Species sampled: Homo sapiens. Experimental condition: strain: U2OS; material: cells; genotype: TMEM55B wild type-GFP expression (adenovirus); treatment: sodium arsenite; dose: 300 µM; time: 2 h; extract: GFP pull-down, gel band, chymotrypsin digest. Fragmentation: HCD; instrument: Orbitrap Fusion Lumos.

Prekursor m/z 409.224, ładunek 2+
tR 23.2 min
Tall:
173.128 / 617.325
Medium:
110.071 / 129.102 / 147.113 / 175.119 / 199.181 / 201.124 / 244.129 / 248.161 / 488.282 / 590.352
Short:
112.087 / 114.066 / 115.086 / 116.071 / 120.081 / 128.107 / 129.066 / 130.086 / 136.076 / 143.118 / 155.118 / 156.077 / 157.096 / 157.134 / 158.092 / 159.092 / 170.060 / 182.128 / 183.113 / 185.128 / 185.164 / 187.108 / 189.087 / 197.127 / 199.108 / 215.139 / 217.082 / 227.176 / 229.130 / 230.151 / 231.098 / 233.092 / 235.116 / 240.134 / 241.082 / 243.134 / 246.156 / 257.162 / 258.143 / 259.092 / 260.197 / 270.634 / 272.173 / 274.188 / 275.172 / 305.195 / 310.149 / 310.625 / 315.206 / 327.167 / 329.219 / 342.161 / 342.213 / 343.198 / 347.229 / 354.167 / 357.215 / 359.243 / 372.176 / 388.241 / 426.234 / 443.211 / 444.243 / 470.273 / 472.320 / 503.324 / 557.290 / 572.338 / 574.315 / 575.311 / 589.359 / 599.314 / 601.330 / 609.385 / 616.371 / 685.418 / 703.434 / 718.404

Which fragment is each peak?
175.12  y(1)
246.16  y(2)
359.24  y(3)
488.28  y(4)
617.33  y(5)
201.12  b(2)
158.09  y(1)-NH3
229.13  y(2)-NH3
342.21  y(3)-NH3
470.27  y(4)-H2O
599.31  y(5)-H2O
183.11  b(2)-H2O
173.13  a(2)
157.13  internal LA-CO
185.13  internal LA
215.14  internal IE-CO
231.10  internal EE-CO
241.08  internal EE-H2O
243.13  internal IE
259.09  internal EE
354.17  internal IEE-H2O
372.18  internal IEE
443.21  internal EELA
112.09  immonium R-NH3

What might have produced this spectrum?
SIEELAR (confidence 99%)

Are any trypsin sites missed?
Count: 0.

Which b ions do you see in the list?
b2.